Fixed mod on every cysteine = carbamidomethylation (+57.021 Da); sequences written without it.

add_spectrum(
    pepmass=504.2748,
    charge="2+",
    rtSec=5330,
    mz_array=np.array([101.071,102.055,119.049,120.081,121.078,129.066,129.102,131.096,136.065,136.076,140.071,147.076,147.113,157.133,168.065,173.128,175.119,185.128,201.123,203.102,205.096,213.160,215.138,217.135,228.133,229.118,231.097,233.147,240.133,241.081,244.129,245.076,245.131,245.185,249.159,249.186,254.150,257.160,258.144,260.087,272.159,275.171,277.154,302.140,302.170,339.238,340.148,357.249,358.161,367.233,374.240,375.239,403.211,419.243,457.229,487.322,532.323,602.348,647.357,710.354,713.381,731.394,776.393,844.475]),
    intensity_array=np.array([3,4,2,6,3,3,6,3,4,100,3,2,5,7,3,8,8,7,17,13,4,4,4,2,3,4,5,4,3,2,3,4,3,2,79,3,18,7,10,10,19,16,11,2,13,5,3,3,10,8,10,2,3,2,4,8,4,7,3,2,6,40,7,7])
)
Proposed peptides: {"YIEDIVQK": 0.99}
PTMs: none
Formula: C46H74N10O15
Calculated mass: 1006.5335 Da
Precursor error: +1.5 ppm
Matched intensity: 64%
Backbone bonds with an ion: 7 of 7
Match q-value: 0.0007
Measured neutral mass: 1006.535 Da
Order not shown by the fragments: none
Fragment matches:
| m/z | ion |
|---|---|
| 101.071 | imm. Q |
| 102.055 | imm. E |
| 129.102 | y1-H2O |
| 136.076 | imm. Y |
| 147.113 | y1 |
| 201.123 | int. DI-CO |
| 213.160 | int. IV |
| 228.133 | int. VQ |
| 229.118 | int. DI |
| 245.076 | int. ED |
| 249.159 | a2 |
| 257.160 | y2-H2O |
| 258.144 | y2-NH3 |
| 275.171 | y2 |
| 277.154 | b2 |
| 340.148 | int. IED-H2O |
| 358.161 | int. IED |
| 374.240 | y3 |
| 457.229 | int. EDIV |
| 487.322 | y4 |
| 602.348 | y5 |
| 713.381 | y6-H2O |
| 731.394 | y6 |
| 844.475 | y7 |

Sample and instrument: Source species: Physcomitrium patens. Digestion enzyme: trypsin. Spectra were recorded on Q Exactive using HCD fragmentation.